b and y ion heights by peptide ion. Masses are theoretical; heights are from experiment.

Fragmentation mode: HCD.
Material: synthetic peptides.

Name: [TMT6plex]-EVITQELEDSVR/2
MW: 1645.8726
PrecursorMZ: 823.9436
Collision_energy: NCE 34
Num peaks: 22
175.119 54 y1
274.187 4 y2
359.213 71 b1
361.219 100 y3
458.281 57 b2
476.246 24 y4
571.365 48 b3
605.289 6 y5
672.413 21 b4
718.373 21 y6
800.472 20 b5
847.416 9 y7
929.514 34 b6
975.474 7 y8
1042.598 12 b7
1076.522 26 y9
1171.641 10 b8
1189.606 21 y10
1286.668 21 b9
1288.674 16 y11
1373.700 4 b10
1472.768 4 b11

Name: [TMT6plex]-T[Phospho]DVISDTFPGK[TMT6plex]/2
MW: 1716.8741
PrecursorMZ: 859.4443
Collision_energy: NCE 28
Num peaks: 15
376.276 50 y1
411.184 23 b1
526.211 38 b2
530.350 100 y3
625.280 23 b3
677.418 15 y4
738.364 32 b4
778.466 47 y5
893.493 11 y6
940.423 22 b6
980.525 37 y7
1093.609 23 y8
1188.539 10 b8
1192.677 18 y9
1307.704 21 y10

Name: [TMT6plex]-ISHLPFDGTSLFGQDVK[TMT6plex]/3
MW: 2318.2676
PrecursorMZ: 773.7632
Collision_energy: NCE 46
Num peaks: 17
284.176 19 b3^2+
340.718 12 b4^2+
343.254 30 b1
376.276 42 y1
389.245 4 b5^2+
430.286 54 b2
462.779 2 b6^2+
475.344 35 y2
520.292 5 b7^2+
548.803 2 b8^2+
567.345 100 b3
590.371 11 y3
680.429 40 b4
718.430 3 y4
775.451 11 y5
922.520 4 y6
1039.577 1 b7

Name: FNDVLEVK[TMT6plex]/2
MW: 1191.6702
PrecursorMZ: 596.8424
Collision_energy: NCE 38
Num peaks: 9
262.119 37 b2
376.276 76 y1
377.146 100 b3
475.344 67 y2
604.387 72 y3
717.471 81 y4
816.539 9 y5
817.409 2 b7
931.566 13 y6

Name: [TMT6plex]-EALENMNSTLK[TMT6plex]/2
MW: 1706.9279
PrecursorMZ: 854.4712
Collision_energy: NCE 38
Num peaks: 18
359.213 59 b1
376.276 100 y1
430.250 64 b2
489.360 26 y2
543.334 32 b3
590.407 14 y3
672.377 37 b4
677.440 21 y4
786.419 37 b5
791.482 18 y5
917.460 13 b6
922.523 12 y6
1031.503 12 b7
1036.566 12 y7
1118.535 7 b8
1165.608 9 y8
1219.583 5 b9
1349.730 4 y10

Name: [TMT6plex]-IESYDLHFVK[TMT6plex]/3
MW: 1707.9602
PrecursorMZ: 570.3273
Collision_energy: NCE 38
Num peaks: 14
343.254 11 b1
376.276 54 y1
380.239 31 y4^2+
436.781 4 y5^2+
472.297 13 b2
475.344 75 y2
544.285 13 b7^2+
559.329 13 b3
617.819 3 b8^2+
622.413 89 y3
722.392 7 b4
759.471 9 y4
837.419 100 b5
950.503 35 b6

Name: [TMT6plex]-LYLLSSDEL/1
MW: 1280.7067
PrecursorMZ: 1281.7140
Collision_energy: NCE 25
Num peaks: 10
343.254 23 b1
506.318 32 b2
619.402 62 b3
732.486 100 b4
776.404 5 y7
819.518 49 b5
906.550 21 b6
939.467 8 y8
1021.577 76 b7
1150.619 63 b8